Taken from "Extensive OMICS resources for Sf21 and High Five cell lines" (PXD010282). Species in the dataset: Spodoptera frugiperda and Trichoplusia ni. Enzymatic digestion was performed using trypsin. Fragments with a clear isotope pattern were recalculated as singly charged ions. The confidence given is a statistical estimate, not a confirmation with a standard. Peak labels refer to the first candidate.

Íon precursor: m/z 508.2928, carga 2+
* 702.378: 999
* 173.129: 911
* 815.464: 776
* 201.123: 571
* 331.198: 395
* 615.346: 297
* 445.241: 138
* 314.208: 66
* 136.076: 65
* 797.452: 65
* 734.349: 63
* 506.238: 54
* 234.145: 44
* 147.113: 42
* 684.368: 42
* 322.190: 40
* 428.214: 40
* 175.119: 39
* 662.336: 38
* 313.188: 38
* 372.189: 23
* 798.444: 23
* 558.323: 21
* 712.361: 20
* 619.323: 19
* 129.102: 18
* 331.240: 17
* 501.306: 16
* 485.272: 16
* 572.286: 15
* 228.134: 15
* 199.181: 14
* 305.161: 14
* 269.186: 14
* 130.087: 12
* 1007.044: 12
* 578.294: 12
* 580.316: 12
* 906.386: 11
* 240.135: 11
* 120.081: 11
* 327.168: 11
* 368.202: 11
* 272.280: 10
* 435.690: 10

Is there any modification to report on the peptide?
None to report.

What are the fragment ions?
129.102: y1-H2O; 130.087: y1-NH3; 147.113: y1; 173.129: a2; 201.123: b2; 228.134: internal-IN; 234.145: y2; 313.188: y3-H2O; 314.208: b3; 331.198: y3; 372.189: internal-SGIN; 428.214: y4-NH3; 445.241: y4; 558.323: y5; 615.346: y6; 684.368: y7-H2O; 702.378: y7; 797.452: y8-H2O; 798.444: y8-NH3; 815.464: y8

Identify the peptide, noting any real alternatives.
SLLSGINPSK
Estimated confidence: very strong, 99%